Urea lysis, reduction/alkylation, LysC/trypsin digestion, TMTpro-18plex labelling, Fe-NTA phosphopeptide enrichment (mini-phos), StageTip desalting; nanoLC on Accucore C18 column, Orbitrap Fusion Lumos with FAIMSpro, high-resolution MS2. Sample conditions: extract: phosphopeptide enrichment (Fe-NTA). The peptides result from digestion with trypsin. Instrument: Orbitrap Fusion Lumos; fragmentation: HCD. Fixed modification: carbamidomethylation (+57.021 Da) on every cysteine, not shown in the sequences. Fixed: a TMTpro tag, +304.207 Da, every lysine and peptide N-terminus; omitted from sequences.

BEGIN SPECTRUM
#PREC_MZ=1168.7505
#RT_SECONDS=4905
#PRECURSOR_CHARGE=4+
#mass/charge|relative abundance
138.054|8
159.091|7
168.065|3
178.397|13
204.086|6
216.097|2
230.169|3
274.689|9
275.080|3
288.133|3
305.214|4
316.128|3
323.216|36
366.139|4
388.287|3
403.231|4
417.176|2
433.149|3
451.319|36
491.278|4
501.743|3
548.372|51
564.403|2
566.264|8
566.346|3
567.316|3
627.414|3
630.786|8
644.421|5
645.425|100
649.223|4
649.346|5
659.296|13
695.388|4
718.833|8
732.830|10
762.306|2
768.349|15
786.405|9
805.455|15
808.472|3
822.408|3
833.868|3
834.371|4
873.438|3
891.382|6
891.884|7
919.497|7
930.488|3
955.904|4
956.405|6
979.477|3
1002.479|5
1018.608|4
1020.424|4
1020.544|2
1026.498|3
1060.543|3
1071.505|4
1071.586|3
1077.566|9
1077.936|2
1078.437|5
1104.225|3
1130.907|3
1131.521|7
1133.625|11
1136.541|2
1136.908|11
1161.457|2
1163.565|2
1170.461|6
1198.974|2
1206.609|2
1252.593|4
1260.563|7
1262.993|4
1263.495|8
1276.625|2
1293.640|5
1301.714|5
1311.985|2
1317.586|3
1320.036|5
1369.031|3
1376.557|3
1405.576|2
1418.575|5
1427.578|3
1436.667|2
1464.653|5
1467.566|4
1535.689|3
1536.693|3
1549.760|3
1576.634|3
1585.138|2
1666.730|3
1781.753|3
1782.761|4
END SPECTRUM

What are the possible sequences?
GEGTHSEEEGFAMDEEDS(ph)DGELNTWELSEGTNCPPK 0.98

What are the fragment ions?
159.091 [imm W] | 216.097 [int(NT)] | 274.689 [y2^2] | 275.080 [int(NC)] | 288.133 [int(TW)] | 305.214 [intact tag] | 316.128 [int(WE)] | 323.216 [y3^2] | 403.231 [y4^2] | 417.176 [int(TWE)] | 433.149 [int(GTNC)] | 451.319 [y1] | 491.278 [b2] | 501.743 [b7^2] | 548.372 [y2] | 566.264 [b8^2] | 627.414 [y3-H2O] | 630.786 [b9^2] | 645.425 [y3] | 649.346 [b4] | 659.296 [b10^2] | 732.830 [b11^2] | 768.349 [b12^2] | 786.405 [b5] | 805.455 [y4] | 833.868 [b13^2] | 834.371 [b13^2 M+1] | 873.438 [b6] | 891.382 [b14^2] | 891.884 [b14^2 M+1] | 919.497 [y5] | 955.904 [b15^2] | 956.405 [b15^2 M+1] | 1002.479 [b7] | 1020.424 [b16^2] | 1020.544 [y6] | 1060.543 [y7-NH3] | 1077.566 [y7] | 1077.936 [b17^2] | 1078.437 [y35^4] | 1131.521 [b8] | 1206.609 [y8] | 1260.563 [b9] | 1262.993 [b21-H3PO4^2] | 1263.495 [b21-H3PO4^2 M+1] | 1276.625 [y9-NH3] | 1293.640 [y9] | 1311.985 [b21^2] | 1317.586 [b10] | 1376.557 [b23-H3PO4^2] | 1436.667 [a11] | 1464.653 [b11] | 1467.566 [b24-NH3^2] | 1535.689 [b12] | 1536.693 [b12 M+1] | 1666.730 [b13] | 1781.753 [b14] | 1782.761 [b14 M+1]